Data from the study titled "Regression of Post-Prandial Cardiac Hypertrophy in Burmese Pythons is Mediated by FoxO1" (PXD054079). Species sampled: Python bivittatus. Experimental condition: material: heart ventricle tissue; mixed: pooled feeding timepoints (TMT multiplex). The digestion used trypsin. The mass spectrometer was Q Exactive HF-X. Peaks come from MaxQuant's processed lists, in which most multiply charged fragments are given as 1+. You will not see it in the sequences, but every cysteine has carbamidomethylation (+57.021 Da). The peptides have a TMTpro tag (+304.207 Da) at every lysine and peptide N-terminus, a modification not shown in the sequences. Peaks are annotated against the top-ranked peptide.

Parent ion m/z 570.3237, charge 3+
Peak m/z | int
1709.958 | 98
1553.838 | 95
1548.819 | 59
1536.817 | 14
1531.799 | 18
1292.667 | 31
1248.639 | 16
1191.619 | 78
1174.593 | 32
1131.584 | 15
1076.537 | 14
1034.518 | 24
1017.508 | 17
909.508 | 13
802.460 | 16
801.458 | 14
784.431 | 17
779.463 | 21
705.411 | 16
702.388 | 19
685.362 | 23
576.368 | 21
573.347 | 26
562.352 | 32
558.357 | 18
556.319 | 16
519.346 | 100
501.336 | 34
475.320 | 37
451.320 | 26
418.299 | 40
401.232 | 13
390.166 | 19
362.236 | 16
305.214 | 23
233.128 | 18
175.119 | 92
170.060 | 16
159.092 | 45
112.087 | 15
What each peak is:
* 112.087 = Imm-R-NH3
* 175.119 = y1
* 305.214 = cleaved tag
* 390.166 = internal PYE
* 401.232 = y6 2+
* 418.299 = b1
* 501.336 = b2-H2O
* 519.346 = b2
* 556.319 = y4-NH3
* 573.347 = y4
* 685.362 = y5-NH3
* 702.388 = y5
* 779.463 = b4
* 784.431 = y6-NH3
* 801.458 = y6
* 1076.537 = y8-NH3
Call: LTPYEVEELRR, probability 0.99
Calculated monoisotopic mass: 1707.9480 Da
Mass error: +0.7 ppm
Matched intensity: 39%
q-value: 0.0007
Source protein: RNA helicase (DDX17, A0A9F2RA82)
Position in protein: 59-69
Organism: Python bivittatus
Measured neutral mass: 1707.949 Da